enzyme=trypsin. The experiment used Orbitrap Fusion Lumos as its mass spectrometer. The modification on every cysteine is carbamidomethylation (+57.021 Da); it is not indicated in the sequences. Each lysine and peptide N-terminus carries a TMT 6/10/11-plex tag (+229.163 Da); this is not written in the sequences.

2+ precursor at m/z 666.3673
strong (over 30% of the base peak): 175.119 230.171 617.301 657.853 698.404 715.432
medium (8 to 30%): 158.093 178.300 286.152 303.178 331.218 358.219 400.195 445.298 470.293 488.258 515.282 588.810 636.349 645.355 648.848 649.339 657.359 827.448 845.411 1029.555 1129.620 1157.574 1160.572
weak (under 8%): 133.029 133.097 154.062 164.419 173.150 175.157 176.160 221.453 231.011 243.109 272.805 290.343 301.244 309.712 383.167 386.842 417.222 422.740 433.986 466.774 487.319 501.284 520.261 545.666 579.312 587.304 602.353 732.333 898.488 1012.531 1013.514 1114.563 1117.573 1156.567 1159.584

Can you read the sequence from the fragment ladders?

In neutral form, the 2+ precursor at m/z 666.3673 has a mass of 1330.720 Da.

y series (read from the C-terminus; start 19.018, water plus a proton):
y1 175.119: +156.101 = R
y2 303.178: +128.059 = Q
y3 417.222: +114.044 = N
y4 488.258: +71.036 = A
y5 617.301: +129.043 = E
y6 732.333: +115.032 = D
y7 845.411: +113.078 = L/I
Beyond the last y ion, up to the whole peptide (MH+): 486.32 = possibly R + T, after taking off the terminal +229.16 (order not shown)

For the b series, read from the N-terminus and start from a proton (1.007):
b1 331.218: +330.211 = T with the terminal +229.16
b2 487.319: +156.101 = R
b4 715.432: +228.113 = possibly D + L/I, or E + V, or M + P (order not shown)
b? 1029.555: +314.123 = possibly Q + W (order not shown)
Last b -> MH+ - H2O (whole peptide): 284.16 = possibly Q + R (order not shown)

It matches TRIDEANQR, which is 1330.716 Da by calculation. Telling L from I takes more than these masses.

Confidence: 99%
Assigned peaks: 657.85 is p-17(2+) | 175.12 is y1 | 617.30 is y5 | 230.17 is cleaved tag | 698.40 is b4-17 | 715.43 is b4 | 488.26 is y4 | 827.45 is b5-17 | 358.22 is b4(2+) | 303.18 is y2 | 657.36 is p-18(2+) | 845.41 is y7 | 470.29 is b2-17 | 515.28 is b7(2+) | 331.22 is b1 | 158.09 is y1-17 | 400.20 is y3-17 | 1029.56 is b7 | 286.15 is y2-17 | 422.74 is b5(2+) | 898.49 is b6-17 | 487.32 is b2 | 417.22 is y3 | 1012.53 is b7-17 | 579.31 is b8(2+) | 732.33 is y6 | 243.11 is int NQ